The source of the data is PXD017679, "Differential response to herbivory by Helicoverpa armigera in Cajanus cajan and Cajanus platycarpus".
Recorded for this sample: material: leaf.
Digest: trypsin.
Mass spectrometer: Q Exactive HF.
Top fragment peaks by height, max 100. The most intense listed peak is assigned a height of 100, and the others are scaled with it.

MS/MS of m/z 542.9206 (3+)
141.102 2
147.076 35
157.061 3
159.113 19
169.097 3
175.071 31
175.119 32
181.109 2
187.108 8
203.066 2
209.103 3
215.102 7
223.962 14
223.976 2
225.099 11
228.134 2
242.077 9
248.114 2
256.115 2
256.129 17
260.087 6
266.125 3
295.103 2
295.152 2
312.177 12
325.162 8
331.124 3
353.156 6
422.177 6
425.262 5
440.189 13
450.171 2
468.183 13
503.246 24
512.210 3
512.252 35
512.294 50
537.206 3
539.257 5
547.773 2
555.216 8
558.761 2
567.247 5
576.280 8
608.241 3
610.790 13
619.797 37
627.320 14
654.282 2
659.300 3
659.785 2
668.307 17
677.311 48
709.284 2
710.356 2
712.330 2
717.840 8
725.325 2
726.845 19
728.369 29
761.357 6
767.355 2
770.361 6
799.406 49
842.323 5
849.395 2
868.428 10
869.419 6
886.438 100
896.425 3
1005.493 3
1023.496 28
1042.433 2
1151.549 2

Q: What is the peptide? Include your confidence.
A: SSVDSGAHSATDSLHR
Est. probability: 0.99
Lower-ranked matches: none found

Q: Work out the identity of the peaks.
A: 886.438 is y8, 512.294 is y4, 799.406 is y7, 677.311 is y13++, 619.797 is y12++, 512.252 is y9++, 147.076 is a2, 175.119 is y1, 175.071 is b2, 728.369 is y6, 1023.496 is y9, 503.246 is y9-H2O++, 159.113 is internal-SV-CO, 726.845 is y14++, 668.307 is y13-H2O++, 256.129 is b3-H2O, 627.320 is y5, 610.790 is y12-H2O++, 312.177 is y2, 225.099 is internal-HS, 868.428 is y8-H2O, 242.077 is internal-DSG-H2O, 717.840 is y14-H2O++, 576.280 is y11++, 187.108 is internal-SV, 215.102 is internal-VD, 353.156 is internal-SGAH, 260.087 is internal-DSG, 770.361 is y15++, 761.357 is y15-H2O++, 539.257 is y10-NH3++, 425.262 is y3, 266.125 is internal-GAH, 209.103 is internal-AH, 157.061 is b2-H2O, 331.124 is internal-DSGA, 1005.493 is y9-H2O, 169.097 is internal-SV-H2O, 295.152 is y2-NH3, 1151.549 is y11, 181.109 is internal-AH-CO, 203.066 is internal-DS, 710.356 is y6-H2O, 547.773 is y10++

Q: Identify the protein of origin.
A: acylaminoacyl-peptidase (KK1_040596, A0A151R6E1), residues 323 to 338.

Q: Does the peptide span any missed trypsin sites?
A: Count: 0.